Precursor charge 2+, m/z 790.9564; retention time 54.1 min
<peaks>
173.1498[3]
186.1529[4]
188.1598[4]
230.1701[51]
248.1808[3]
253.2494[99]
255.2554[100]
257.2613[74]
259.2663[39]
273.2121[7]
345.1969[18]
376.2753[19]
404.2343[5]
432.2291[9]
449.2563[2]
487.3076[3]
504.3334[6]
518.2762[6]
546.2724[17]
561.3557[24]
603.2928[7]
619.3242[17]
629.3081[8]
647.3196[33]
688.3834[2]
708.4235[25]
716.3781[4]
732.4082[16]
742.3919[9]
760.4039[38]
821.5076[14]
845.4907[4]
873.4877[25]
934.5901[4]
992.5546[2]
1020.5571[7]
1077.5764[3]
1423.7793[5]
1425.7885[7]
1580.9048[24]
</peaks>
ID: (+229.16)-DSNTLLFGQK(+229.16)
P(correct): 99%
Modifications: a TMT 6/10/11-plex tag on the N-terminus and a TMT 6/10/11-plex tag on K10; Bond coverage: 9 of 9; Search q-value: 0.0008; Neutral mass: 1579.898 Da
Marked peaks:
<peaks>
173.1498[3] "unassigned"
186.1529[4] "unassigned"
188.1598[4] "unassigned"
230.1701[51] "whole tag"
248.1808[3] "unassigned"
253.2494[99] "unassigned"
255.2554[100] "unassigned"
257.2613[74] "unassigned"
259.2663[39] "unassigned"
273.2121[7] "unassigned"
345.1969[18] "b1"
376.2753[19] "y1"
404.2343[5] "a2"
432.2291[9] "b2"
449.2563[2] "unassigned"
487.3076[3] "y2-NH3"
504.3334[6] "y2"
518.2762[6] "a3"
546.2724[17] "b3"
561.3557[24] "y3"
603.2928[7] "unassigned"
619.3242[17] "a4"
629.3081[8] "b4-H2O"
647.3196[33] "b4"
688.3834[2] "unassigned"
708.4235[25] "y4"
716.3781[4] "unassigned"
732.4082[16] "a5"
742.3919[9] "b5-H2O"
760.4039[38] "b5"
821.5076[14] "y5"
845.4907[4] "a6"
873.4877[25] "b6"
934.5901[4] "y6"
992.5546[2] "a7"
1020.5571[7] "b7"
1077.5764[3] "b8"
1423.7793[5] "unassigned"
1425.7885[7] "unassigned"
1580.9048[24] "precursor"
</peaks>

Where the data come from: Sample origin: Lathyrus oleraceus subsp. oleraceus. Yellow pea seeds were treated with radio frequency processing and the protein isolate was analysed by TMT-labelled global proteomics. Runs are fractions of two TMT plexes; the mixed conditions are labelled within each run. Conditions of this sample: material: seed protein isolate. Digest: trypsin. Tandem mass spectra were obtained on Q Exactive.